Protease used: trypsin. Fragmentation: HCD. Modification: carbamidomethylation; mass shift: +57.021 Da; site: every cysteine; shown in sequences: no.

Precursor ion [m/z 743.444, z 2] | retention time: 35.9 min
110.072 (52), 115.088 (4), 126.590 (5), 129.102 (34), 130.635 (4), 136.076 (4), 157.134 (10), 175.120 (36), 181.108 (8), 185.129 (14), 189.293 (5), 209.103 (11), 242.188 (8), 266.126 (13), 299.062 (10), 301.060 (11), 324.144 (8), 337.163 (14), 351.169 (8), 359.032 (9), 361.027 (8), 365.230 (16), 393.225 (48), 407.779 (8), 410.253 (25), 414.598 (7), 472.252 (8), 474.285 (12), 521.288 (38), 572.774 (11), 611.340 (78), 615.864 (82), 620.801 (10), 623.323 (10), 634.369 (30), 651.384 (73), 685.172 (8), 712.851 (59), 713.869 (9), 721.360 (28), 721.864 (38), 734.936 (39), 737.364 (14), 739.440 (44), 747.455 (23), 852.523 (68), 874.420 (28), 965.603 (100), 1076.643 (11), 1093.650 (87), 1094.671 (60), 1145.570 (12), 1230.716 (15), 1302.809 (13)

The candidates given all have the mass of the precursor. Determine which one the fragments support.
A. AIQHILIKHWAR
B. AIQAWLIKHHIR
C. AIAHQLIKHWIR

C; AIAHQLIKHWIR.

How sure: 0.99
Ions assigned:
110.072 H immonium
157.134 a2
175.120 y1
181.108 int AH-CO
185.129 b2
209.103 int AH
242.188 int IK
266.126 int HQ
324.144 int HW
337.163 int AHQ
365.230 b7-H2O 2+
393.225 b4
474.285 y3
521.288 b5
611.340 y4
615.864 y9 2+
634.369 b6
651.384 y10 2+
734.936 precursor-NH3 2+
739.440 y5
747.455 b7
852.523 y6
965.603 y7
1076.643 y8-NH3
1093.650 y8
1230.716 y9